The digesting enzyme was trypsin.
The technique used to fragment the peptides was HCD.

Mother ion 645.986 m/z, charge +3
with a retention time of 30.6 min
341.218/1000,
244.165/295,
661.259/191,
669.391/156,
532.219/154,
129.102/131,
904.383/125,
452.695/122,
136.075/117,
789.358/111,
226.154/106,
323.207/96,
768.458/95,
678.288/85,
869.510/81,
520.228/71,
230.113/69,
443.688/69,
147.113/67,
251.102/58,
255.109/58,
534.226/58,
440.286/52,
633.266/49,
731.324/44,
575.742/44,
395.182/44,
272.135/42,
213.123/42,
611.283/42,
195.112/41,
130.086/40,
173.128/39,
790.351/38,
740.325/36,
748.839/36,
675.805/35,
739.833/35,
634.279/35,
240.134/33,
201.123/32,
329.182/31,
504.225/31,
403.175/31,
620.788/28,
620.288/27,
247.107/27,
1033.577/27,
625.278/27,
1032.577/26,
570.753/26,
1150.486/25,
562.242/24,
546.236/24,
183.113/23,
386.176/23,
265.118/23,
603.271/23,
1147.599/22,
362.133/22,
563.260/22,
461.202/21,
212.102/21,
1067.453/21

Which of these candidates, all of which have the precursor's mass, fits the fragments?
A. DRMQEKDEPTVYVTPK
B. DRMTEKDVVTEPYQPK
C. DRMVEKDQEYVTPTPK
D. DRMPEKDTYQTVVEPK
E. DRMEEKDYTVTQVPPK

(E)
Counting the matched b and y ions gives 4 for A, 6 for B, 4 for C, 4 for D and 21 for E.

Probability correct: 99%
Labelled peaks:
mz,ion
129.102,y1-18
130.086,y1-17
136.075,imm Y
147.113,y1
173.128,int(TV-28)
183.113,int(TV-18)
195.112,int(PP)
201.123,int(TV)
212.102,int(TQ-18)
226.154,y2-18
230.113,int(TQ)
244.165,y2
247.107,int(YT-18)
255.109,b2-17
265.118,int(YT)
272.135,b2
323.207,y3-18
329.182,int(VTQ)
341.218,y3
386.176,b6-18^2+
395.182,b6^2+
403.175,b3
440.286,y4
443.688,b7-18^2+
452.695,b7^2+
504.225,a4
532.219,b4
534.226,b8^2+
546.236,int(RMEE)
575.742,b9-18^2+
625.278,b10-18^2+
633.266,a5
634.279,b10^2+
661.259,b5
669.391,y6
675.805,b11-18^2+
739.833,b12-18^2+
740.325,b12-17^2+
748.839,b12^2+
768.458,y7
789.358,b6
869.510,y8
904.383,b7
1032.577,y9
1033.577,y9 iso1
1067.453,b8
1147.599,y10
1150.486,b9-18